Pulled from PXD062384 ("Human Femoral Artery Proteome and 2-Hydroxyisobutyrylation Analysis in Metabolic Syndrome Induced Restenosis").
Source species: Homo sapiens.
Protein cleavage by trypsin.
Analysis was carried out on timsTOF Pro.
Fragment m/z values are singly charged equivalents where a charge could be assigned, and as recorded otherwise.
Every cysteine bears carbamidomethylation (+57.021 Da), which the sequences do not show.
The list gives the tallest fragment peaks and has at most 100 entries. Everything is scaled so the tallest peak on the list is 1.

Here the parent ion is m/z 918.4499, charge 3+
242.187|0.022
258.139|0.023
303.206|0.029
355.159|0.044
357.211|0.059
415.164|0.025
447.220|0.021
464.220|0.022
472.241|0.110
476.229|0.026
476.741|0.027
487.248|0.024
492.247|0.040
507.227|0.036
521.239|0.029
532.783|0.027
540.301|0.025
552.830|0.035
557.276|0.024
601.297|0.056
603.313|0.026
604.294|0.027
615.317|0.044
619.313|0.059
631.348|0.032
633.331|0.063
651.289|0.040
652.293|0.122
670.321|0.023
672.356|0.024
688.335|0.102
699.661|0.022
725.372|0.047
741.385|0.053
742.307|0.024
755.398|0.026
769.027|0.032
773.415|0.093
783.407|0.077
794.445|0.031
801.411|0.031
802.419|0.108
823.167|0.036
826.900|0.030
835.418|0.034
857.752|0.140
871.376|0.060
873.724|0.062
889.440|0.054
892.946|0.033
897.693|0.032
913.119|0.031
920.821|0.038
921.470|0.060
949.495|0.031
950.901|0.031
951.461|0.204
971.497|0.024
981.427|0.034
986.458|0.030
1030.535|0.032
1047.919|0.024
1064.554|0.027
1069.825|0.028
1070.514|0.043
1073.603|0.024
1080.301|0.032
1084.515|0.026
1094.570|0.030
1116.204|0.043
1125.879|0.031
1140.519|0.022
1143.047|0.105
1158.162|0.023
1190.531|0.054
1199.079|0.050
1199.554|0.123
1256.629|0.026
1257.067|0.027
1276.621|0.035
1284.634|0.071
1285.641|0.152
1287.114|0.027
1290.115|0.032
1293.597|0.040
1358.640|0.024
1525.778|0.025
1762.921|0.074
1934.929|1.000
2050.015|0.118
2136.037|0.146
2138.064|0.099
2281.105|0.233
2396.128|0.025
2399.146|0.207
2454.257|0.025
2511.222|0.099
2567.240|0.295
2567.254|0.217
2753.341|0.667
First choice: SVGLDFSLPGMEHVYGIPEHADNLR (90%)
Precursor mass error: -0.0 ppm
Bond coverage: 11 of 24
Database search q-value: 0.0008
Measured neutral mass: 2752.328 Da
Order not shown by the fragments: G3-L4, S7-L8, P9-V14, Y15-G16, P18-E19, H20-L24
Identified fragments:
- y6, 725.372
- y8, 951.461
- y8 2+, 476.229
- y9, 1064.554
- y9 2+, 532.783
- y11, 1284.634
- y17, 1934.929
- y21 2+, 1199.079
- y23, 2567.240
- y24 3+, 889.440
- b4, 357.211
- b5, 472.241
- b6, 619.313
- b24 2+, 1290.115
- y21-NH3 2+, 1190.531
- b6-H2O, 601.297
- b7-H2O, 688.335
- b8-H2O, 801.411
- b17-H2O 2+, 892.946
- precursor, 2753.341
- internal-PGME, 415.164
- internal-PGMEHV, 651.289